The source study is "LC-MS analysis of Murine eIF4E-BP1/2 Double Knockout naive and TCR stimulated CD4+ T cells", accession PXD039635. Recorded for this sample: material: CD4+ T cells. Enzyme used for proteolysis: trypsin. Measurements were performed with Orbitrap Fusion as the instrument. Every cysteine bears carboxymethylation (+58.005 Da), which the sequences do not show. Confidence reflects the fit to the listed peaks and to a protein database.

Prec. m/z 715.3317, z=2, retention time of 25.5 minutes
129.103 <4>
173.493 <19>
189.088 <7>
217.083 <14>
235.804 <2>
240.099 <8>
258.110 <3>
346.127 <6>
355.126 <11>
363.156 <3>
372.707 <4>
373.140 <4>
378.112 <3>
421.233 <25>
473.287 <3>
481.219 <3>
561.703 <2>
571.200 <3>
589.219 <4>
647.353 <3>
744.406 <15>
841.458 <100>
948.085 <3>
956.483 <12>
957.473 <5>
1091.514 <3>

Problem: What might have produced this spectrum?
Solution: {"SEEQDPPSSGGLAR": "secure"}

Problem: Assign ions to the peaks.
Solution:
189.088 a2
217.083 b2
240.099 EQ-18 internal
258.110 EQ internal
346.127 b3
355.126 EQD-18 internal
372.707 y8^2
373.140 EQD internal
421.233 y9^2
473.287 y5
571.200 b5-18
589.219 b5
647.353 y7
744.406 y8
841.458 y9
956.483 y10

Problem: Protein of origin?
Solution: Signaling threshold-regulating transmembrane adapter 1 (Sit1, Q8C503), residues 90 to 103.

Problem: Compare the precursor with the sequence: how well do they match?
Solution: We calculate m/z 715.3313, so the error is +0.5 ppm.

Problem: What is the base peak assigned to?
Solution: Assignment for m/z 841.458: y9, i.e. the last 9 residues (PPSSGGLAR), charge 1+.

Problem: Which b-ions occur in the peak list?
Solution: b2, b3 and b5.